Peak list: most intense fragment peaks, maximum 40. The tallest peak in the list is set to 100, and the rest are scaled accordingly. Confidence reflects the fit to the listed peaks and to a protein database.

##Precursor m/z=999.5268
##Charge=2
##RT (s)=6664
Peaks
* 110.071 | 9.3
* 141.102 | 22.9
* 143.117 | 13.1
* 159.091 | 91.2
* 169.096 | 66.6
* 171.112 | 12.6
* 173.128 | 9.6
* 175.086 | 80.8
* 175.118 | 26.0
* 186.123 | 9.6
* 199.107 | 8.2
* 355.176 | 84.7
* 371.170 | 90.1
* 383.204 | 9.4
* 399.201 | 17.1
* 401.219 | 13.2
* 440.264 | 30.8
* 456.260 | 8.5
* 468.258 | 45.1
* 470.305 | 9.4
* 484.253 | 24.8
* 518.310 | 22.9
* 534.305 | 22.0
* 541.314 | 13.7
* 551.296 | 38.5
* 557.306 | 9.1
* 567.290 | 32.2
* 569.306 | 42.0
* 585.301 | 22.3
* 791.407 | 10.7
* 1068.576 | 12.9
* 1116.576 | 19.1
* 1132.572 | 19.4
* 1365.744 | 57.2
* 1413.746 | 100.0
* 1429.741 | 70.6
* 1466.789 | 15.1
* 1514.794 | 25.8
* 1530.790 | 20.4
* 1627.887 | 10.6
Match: PAWLTPTVNNIAADLM(ox)VR [75%]; alternatively PAW(ox)LTPTVNNIAADLMVR [10%]
Same sequence; the site is what is uncertain.
Protein match: Glycerol-3-phosphate acyltransferase (plsB, P58130)
Location: 498-515
Observed mass: 1997.039 Da
Marked peaks (best match):
- y1, 175.118
- y4, 534.305
- y7, 791.407
- y10, 1132.572
- y13, 1429.741
- y14, 1530.790
- b2, 169.096
- b3, 355.176
- b4, 468.258
- b5, 569.306
- y4-CH4SO, 470.305
- y10-CH4SO, 1068.576
- y13-CH4SO, 1365.744
- y14-CH4SO, 1466.789
- b5-H2O, 551.296
- a2, 141.102
- a4, 440.264
- a5, 541.314
- internal-TP-CO, 171.112
- internal-TP, 199.107
- internal-WLT-H2O, 383.204
- internal-WLT, 401.219
- Imm-W, 159.091

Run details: A multicistronic plasmid carrying several genes relevant to a synthetic cell, forming a partial minimal genome, was expressed in the recombinant PURE cell-free system. Sample details: material: cell-free expression reaction (PURE system); time: 16 h at 37 °C; extract: tryptic digest. Enzyme used for proteolysis: trypsin. The peptides were measured on Q Exactive.